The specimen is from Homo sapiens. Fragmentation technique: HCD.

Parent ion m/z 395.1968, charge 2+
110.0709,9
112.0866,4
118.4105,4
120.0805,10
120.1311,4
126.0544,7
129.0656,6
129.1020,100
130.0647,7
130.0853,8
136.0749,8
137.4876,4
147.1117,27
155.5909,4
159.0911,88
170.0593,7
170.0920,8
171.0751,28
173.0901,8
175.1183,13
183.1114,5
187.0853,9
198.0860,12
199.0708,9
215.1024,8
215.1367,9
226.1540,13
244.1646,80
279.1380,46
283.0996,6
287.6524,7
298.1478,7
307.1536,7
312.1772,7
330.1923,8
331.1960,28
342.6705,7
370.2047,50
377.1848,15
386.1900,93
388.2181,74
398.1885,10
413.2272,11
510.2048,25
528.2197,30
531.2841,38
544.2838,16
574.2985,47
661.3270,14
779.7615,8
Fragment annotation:
mz,ion
147.11,y(1) +K
244.16,y(2) +P
331.20,y(3) +S
388.22,y(4) +G
574.30,y(5) +W
287.65,y(5)++
661.33,y(6) +S
129.10,y(1)-H2O
130.09,y(1)-NH3
226.15,y(2)-H2O
370.20,y(4)-H2O
279.14,y(5)-NH3++
198.09,b(2)-H2O
199.07,b(2)-NH3
528.22,b(5)-H2O
386.19,precursor-H2O++
159.09,imm W
Call: QSWGSPK (0.99)
Chemical formula: C35H52N10O11 | Calculated monoisotopic mass: 788.3817 Da | Protein match: 60 kDa heat shock protein, mitochondrial (HSPD1, P10809) | Organism: Homo sapiens